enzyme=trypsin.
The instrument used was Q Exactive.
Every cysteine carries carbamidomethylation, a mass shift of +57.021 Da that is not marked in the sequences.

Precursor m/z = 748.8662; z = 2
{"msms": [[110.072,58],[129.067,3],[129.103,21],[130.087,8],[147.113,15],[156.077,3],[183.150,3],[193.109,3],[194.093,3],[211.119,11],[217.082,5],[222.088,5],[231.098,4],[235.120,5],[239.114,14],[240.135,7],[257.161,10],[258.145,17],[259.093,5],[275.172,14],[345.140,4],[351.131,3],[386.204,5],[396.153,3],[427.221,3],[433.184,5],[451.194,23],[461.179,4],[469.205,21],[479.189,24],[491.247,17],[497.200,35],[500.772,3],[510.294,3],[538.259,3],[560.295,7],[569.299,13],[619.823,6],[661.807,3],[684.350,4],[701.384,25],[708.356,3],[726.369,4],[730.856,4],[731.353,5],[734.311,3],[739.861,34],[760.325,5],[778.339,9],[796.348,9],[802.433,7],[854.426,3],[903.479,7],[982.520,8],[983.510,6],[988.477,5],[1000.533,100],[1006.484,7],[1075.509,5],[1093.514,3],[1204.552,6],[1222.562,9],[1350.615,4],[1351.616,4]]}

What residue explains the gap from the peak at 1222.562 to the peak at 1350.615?
Observed 128.053, residue mass 128.059, matched to glutamine (Q).

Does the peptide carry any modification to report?
Negative.

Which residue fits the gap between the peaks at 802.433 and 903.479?
Peak-to-peak difference 101.046; matches threonine (T), residue mass 101.048.

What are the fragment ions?
147.11 -> y1 +K | 275.17 -> y2 +Q | 491.25 -> y4 +SE | 701.38 -> y6 +PI | 802.43 -> y7 +T | 903.48 -> y8 +T | 1000.53 -> y9 +P | 500.77 -> y9^2 | 569.30 -> y10^2 +H | 619.82 -> y11^2 +T | 684.35 -> y12^2 +E | 259.09 -> b2 +EE | 497.20 -> b4 +TH | 796.35 -> b7 +PTT | 1006.48 -> b9 +PI | 1093.51 -> b10 +S | 1222.56 -> b11 +E | 1350.62 -> b12 +Q | 129.10 -> y1-H2O | 130.09 -> y1-NH3 | 257.16 -> y2-H2O | 258.15 -> y2-NH3 | 386.20 -> y3-H2O | 982.52 -> y9-H2O | 983.51 -> y9-NH3 | 560.30 -> y10-H2O^2 | 479.19 -> b4-H2O | 778.34 -> b7-H2O | 988.48 -> b9-H2O | 1075.51 -> b10-H2O | 538.26 -> b10-H2O^2 | 1204.55 -> b11-H2O | 231.10 -> a2 | 469.21 -> a4 | 739.86 -> prec-H2O^2 | 211.12 -> internal TH-CO | 217.08 -> internal SE | 235.12 -> internal HP | 239.11 -> internal TH | 345.14 -> internal SEQ | 427.22 -> internal PISE | 510.29 -> internal PTTPI | 110.07 -> immonium H | 1351.62 -> b12 isotope

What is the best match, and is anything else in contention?
1. EETHPTTPISEQK (prob. 99%)

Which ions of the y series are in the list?
y1, y2, y4, y6, y7, y8, y9, y10, y11 and y12.

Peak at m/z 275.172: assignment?
mz=275.172; ion=y2; description=the last 2 residues (QK), charge 1+

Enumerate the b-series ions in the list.
b2, b4, b7, b9, b10, b11 and b12.